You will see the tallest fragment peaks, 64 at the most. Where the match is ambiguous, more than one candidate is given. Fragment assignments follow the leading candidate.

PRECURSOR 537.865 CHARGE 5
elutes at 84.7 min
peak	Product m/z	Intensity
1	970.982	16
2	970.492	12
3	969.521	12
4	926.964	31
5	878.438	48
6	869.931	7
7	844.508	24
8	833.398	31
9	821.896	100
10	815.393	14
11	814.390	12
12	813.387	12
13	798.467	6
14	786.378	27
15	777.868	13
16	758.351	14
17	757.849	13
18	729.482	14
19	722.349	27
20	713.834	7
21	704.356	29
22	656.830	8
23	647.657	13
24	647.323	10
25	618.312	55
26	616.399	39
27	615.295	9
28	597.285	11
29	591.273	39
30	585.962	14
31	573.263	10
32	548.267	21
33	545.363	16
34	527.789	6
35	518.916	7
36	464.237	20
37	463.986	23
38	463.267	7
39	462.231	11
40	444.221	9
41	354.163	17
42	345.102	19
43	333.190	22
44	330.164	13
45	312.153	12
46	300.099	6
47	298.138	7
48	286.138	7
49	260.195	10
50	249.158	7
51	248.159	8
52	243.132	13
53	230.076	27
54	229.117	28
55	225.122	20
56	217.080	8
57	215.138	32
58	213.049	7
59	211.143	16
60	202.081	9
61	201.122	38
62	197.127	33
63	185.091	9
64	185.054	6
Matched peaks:
int SP 185.091
a(2)+ 201.122
int PL 211.143
int DT 217.080
b(2)+ 229.117
y(2)+ 248.159
int VEG 286.138
b(3)-H2O+ 312.153
b(3)+ 330.164
int LAQM 444.221
y(7)++ 463.267
y(8)++ 527.789
y(13)+++ 548.267
y(14)+++ 585.962
b(6)-H2O+ 597.285
b(6)+ 615.295
y(15)+++ 618.312
y(16)+++ 647.323
y(16)+++ 13C 647.657
y(10)++ 656.830
y(11)-NH3++ 713.834
y(11)++ 722.349
y(12)-NH3++ 777.868
y(12)++ 786.378
b(21)+++ 813.387
y(13)++ 821.896
y(14)-NH3++ 869.931
y(14)++ 878.438
y(15)++ 926.964
Best match: LDTVEGMSPLAQMEEERREHVTK
Assignment confidence: 99%
Modifications: none
Bonds covered: 13 of 22
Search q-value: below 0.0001
Order not fixed by the main ion series: L1-D2, V4-G6, R17-V21, T22-K23

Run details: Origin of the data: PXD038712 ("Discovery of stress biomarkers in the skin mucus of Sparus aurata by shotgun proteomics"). The analysed material came from Sparus aurata. Enzyme used for proteolysis: trypsin. Analysis was carried out on Q Exactive.